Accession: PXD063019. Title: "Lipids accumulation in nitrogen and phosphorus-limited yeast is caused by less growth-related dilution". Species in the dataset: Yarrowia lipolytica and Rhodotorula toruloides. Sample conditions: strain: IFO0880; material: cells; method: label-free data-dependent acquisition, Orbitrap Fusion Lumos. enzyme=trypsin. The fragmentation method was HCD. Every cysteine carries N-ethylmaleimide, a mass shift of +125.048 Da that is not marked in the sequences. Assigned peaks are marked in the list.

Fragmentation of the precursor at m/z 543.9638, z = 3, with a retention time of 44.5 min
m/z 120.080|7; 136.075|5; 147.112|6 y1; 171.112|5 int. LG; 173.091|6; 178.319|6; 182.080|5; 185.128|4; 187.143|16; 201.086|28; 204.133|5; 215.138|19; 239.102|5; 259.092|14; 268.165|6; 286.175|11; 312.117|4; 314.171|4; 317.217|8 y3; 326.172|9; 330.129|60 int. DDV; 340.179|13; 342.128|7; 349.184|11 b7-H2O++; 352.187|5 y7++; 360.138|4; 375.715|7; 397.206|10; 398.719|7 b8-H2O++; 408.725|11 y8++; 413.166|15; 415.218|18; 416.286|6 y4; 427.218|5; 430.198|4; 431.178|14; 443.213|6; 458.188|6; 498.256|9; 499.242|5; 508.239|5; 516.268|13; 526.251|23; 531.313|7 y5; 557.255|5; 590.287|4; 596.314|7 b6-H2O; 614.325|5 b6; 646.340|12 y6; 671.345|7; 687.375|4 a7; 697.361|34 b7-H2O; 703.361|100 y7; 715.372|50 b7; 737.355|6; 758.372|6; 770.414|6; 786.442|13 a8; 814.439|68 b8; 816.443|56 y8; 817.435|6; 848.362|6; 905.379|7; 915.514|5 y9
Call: ARVEGTTVLGDDVAVK (0.99)
PTMs: none
Molecular formula: C69H120N20O25
Calculated monoisotopic mass: 1628.8733 Da
Error: -2.3 ppm
Share of listed intensity explained: 56%
From protein: mannose-1-phosphate guanylyltransferase (FGENESH: predicted gene_6.417, A0A061AYE4)
Position in protein: 326-341
Organism: Rhodotorula toruloides
Neutral mass: 1628.870 Da
Specificity: one end was not made by the enzyme